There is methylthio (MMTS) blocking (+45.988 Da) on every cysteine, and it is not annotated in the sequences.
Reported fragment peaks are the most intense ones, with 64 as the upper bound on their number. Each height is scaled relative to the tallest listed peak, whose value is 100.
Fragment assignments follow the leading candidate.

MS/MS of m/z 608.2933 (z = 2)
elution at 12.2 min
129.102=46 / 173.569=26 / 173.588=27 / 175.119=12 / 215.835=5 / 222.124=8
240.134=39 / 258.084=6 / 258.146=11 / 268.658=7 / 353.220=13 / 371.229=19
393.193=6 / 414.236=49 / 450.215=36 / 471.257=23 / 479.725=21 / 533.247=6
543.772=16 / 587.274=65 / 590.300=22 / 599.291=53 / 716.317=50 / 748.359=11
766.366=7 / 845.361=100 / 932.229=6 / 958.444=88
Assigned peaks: y1 +R 175.119, y3 +SM 393.193, y4 +G 450.215, y5 +H 587.274, y6 +E 716.317, y7 +E 845.361, y8 +I 958.444, y8(2+) 479.725, y9(2+) +K 543.772, b2 +EK 258.146, b3 +I 371.229, b2-18 240.134, b3-18 353.220, b6-18 748.359, precursor-18(2+) 599.291
First choice: EKIEEHGSMR
Confidence: almost certain, 99%
Mods: none | Bond coverage: 8 of 9

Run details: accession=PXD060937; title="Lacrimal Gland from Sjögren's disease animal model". The biological source of the sample is Mus musculus. Recorded for this sample: material: lacrimal gland; strain: BALB/c; health: healthy control; time: 38 weeks of age; extract: urea lysate, S-Trap tryptic digest. Proteins were proteolysed with trypsin. Which instrument and fragmentation? Orbitrap Fusion ETD and HCD.